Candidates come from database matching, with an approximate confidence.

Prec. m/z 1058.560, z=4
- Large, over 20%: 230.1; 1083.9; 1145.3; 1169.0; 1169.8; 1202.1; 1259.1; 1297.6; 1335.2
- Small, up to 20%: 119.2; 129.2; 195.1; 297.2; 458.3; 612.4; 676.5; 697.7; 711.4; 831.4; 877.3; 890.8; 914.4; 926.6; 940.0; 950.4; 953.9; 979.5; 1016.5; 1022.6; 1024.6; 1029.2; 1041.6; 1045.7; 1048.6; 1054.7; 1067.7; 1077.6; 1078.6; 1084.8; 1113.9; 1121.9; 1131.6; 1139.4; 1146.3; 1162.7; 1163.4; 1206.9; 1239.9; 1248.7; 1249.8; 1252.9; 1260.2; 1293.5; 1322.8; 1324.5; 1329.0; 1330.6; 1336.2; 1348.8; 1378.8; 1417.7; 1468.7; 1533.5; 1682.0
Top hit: TQLDGNVAALNAETGETVWKVENSDIKVGSTLTIAPYVVK
Confidence: strong, 90%
Formula: C187H304N48O63; Calculated mass: 4230.2060 Da; Order taken from the database: T1-Q2, L3-D4, A9-L10, A12-E13, T17-W19, K20-I26, K27-V28, G29-L32, T33-I34, A35-K40
Assigned peaks: 129.2 (y1-H2O) | 230.1 (b2) | 458.3 (b4) | 612.4 (b6-NH3) | 676.5 (y6) | 711.4 (b7-NH3) | 890.8 (y8) | 926.6 (y25+++) | 940.0 (y26-NH3+++) | 1045.7 (y29+++) | 1083.9 (y30+++) | 1131.6 (y21++) | 1145.3 (y32+++) | 1169.0 (y33+++) | 1202.1 (y34+++) | 1239.9 (y35+++) | 1248.7 (y12) | 1249.8 (y12 isotope) | 1259.1 (y36+++) | 1297.6 (b13) | 1324.5 (y24++) | 1335.2 (y38+++) | 1378.8 (b26++) | 1417.7 (y26++)

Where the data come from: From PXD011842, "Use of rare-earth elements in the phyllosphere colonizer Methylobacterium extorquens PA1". The biological material was derived from Methylorubrum extorquens PA1. Conditions of this sample: strain: PA1; material: bacterial cells. The proteins underwent trypsin digestion. Run on Orbitrap Fusion, fragmented with HCD. Fragment m/z values are accurate only to about 0.5.